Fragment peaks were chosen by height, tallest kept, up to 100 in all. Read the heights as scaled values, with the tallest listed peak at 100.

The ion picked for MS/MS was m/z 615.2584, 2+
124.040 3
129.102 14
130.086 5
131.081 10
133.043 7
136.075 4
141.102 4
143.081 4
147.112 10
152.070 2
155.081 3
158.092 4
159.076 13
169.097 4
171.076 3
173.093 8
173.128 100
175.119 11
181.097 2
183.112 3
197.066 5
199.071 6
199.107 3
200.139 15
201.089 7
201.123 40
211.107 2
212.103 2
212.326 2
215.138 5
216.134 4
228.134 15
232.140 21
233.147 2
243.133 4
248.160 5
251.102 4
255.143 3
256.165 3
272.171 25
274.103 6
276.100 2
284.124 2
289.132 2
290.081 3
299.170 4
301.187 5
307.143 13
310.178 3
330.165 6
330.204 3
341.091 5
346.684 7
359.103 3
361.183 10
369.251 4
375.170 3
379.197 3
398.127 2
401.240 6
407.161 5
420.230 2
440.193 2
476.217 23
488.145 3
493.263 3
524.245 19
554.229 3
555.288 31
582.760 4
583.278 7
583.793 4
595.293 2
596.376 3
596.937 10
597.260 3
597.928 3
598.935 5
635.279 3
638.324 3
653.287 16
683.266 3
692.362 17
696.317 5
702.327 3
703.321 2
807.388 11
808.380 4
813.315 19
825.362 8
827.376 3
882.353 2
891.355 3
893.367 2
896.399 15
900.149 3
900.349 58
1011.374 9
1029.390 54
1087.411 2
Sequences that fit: {"SLESC(cam)EYEGR": 0.99}
Modified residues: carbamidomethylation on C5
Calculated mass: 1228.5030 Da
Precursor error: -0.6 ppm
Intensity explained: 47%
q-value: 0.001
Measured neutral mass: 1228.502 Da
Stretches of unproven order: S1-L2
Annotation: y1 +R at 175.12 | y2 +G at 232.14 | y3 +E at 361.18 | y4 +Y at 524.25 | y5 +E at 653.29 | y6 +C(cam) at 813.32 | y6²⁺ at 407.16 | y7 +S at 900.35 | y8 +E at 1029.39 | b2 +SL at 201.12 | b3 +E at 330.17 | y1-NH3 at 158.09 | y5-H2O at 635.28 | y8-H2O at 1011.37 | b2-H2O at 183.11 | a2 at 173.13 | LE-CO internal at 215.14 | LE internal at 243.13 | C(cam)E internal at 290.08 | imm(C(cam)) at 133.04 | imm(Y) at 136.08

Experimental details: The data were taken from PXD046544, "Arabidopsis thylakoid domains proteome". Origin (species): Arabidopsis thaliana. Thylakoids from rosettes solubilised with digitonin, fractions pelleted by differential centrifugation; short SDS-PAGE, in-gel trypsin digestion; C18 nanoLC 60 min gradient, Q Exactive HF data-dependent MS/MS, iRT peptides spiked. Protease for the digest: trypsin. Which fragmentation method? HCD.